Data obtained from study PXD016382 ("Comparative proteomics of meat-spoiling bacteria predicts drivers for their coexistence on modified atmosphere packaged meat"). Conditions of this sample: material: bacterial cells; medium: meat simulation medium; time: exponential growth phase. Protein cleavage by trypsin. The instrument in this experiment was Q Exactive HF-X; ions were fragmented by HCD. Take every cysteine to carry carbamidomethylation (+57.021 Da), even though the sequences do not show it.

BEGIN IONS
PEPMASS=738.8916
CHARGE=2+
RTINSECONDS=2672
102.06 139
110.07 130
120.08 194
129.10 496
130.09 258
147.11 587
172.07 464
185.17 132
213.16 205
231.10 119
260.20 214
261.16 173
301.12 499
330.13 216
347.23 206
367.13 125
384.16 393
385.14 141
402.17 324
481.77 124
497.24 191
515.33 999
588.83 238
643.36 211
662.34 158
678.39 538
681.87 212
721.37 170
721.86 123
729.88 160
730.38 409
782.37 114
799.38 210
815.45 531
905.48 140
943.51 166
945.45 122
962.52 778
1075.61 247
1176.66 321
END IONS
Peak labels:
E immonium 102.06
H immonium 110.07
F immonium 120.08
y1-H2O+ 129.10
y1-NH3+ 130.09
y1+ 147.11
b2+ 172.07
ET internal 231.10
y2+ 260.20
b3+ 301.12
y3+ 347.23
b4-H2O+ 384.16
b4-NH3+ 385.14
b4+ 402.17
y8++ 481.77
b5-H2O+ 497.24
y5+ 515.33
y10++ 588.83
y6+ 678.39
y12++ 681.87
precursor-H2O++ 729.88
precursor-NH3++ 730.38
b7+ 799.38
y7+ 815.45
y8+ 962.52
y9+ 1075.61
y10+ 1176.66
Best match: NGETIFHYPASLK
Conf.: 99%
Modified residues: none | Elemental formula: C68H101N17O20 | Share of listed intensity explained: 82% | Bonds covered: 11 of 12 | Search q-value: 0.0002 | Protein match: Adenylosuccinate synthetase (purA, A0A2R8A4T9) | Location: 349-361 | Observed mass: 1475.769 Da